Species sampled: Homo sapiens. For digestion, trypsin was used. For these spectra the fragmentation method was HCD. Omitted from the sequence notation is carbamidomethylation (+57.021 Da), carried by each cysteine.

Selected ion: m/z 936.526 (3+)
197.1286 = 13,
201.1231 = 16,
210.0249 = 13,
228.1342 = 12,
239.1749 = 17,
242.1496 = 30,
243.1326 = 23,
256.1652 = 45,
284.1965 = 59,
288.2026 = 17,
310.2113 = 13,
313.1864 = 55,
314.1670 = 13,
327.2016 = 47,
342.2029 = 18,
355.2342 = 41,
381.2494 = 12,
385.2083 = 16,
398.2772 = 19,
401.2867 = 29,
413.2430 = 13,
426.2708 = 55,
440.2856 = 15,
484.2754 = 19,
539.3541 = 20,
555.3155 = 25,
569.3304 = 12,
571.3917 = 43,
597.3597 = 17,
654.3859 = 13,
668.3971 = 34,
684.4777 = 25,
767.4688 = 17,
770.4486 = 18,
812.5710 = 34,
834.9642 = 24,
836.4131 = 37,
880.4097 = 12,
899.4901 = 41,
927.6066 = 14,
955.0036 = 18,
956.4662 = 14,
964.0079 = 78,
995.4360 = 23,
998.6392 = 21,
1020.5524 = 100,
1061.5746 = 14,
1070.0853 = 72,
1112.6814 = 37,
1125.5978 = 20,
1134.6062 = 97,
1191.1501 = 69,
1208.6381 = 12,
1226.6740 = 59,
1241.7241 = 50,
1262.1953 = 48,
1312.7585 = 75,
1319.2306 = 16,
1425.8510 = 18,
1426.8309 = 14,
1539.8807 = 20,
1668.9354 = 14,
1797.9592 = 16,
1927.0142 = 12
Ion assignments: {"y2": 288.2026, "y3": 401.2867, "y5": 571.3917, "y6": 684.4777, "y7": 812.5710, "y8": 927.6066, "y9": 998.6392, "y10": 1112.6814, "y11": 1241.7241, "y12": 1312.7585, "y13": 1425.8510, "y14": 1539.8807, "y14++": 770.4486, "y15": 1668.9354, "y15++": 834.9642, "y16": 1797.9592, "y16++": 899.4901, "y17": 1927.0142, "y17++": 964.0079, "y18++": 1020.5524, "y19++": 1070.0853, "y20++": 1134.6062, "y21++": 1191.1501, "y22++": 1226.6740, "y23++": 1262.1953, "b3": 284.1965, "b4": 355.2342, "b5": 426.2708, "b6": 539.3541, "b7": 668.3971, "b8": 767.4688, "y7-NH3++": 398.2772, "y17-H2O++": 955.0036, "y19-NH3++": 1061.5746, "y20-H2O++": 1125.5978, "internal NL": 228.1342, "internal LE": 243.1326, "internal AIA": 256.1652, "internal AIAA": 327.2016, "internal LEV": 342.2029, "internal AALE": 385.2083, "internal ALEV": 413.2430}
Leading candidate: VAIAALEVLEEENLAENADKLGIILR as its M+1 isotope
P(correct): 90%
Modifications: none | Formula: C124H212N32O41 | Monoisotopic mass: 2805.5488 Da | Measured neutral mass: 2806.556 Da (M+1 peak) | Order taken from the database: V1-I3, G22-I23, L25-R26